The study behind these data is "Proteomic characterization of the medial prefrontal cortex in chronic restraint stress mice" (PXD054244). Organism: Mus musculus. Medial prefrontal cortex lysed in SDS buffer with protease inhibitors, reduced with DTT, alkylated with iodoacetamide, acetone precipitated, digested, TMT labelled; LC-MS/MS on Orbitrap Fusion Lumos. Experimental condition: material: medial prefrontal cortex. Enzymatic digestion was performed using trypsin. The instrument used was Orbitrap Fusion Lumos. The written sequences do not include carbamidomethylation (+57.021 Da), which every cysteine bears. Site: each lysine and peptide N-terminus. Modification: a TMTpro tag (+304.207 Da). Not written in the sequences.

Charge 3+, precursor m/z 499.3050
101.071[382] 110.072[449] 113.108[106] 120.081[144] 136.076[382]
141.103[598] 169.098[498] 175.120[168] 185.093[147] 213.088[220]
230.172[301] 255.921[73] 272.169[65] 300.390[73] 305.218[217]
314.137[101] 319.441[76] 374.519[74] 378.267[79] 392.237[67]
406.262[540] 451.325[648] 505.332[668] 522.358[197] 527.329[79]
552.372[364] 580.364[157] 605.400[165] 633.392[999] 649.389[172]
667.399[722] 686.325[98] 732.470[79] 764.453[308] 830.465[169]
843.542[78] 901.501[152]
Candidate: TVQVPDTK - confident, 99%
Modifications: only the fixed ones; Chemical formula: C54[13C]14H116N12[15N]4O20; Calculated monoisotopic mass: 1494.8903 Da; Cleavages seen: 7 of 7; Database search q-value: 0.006; Protein match: Brefeldin A-inhibited guanine nucleotide-exchange protein 3 (Arfgef3, Q3UGY8); Position in protein: 1742-1749; Species: Mus musculus; Neutral mass: 1494.893 Da
Fragment ions: immonium Q = 101.071, PD-CO internal = 185.093, PD internal = 213.088, tag ion = 305.218, PDT internal = 314.137, a1 = 378.267, b1 = 406.262, y1 = 451.325, b2 = 505.332, y2 = 552.372, a3 = 605.400, b3 = 633.392, y3-H2O = 649.389, y3 = 667.399, b4 = 732.470, y4 = 764.453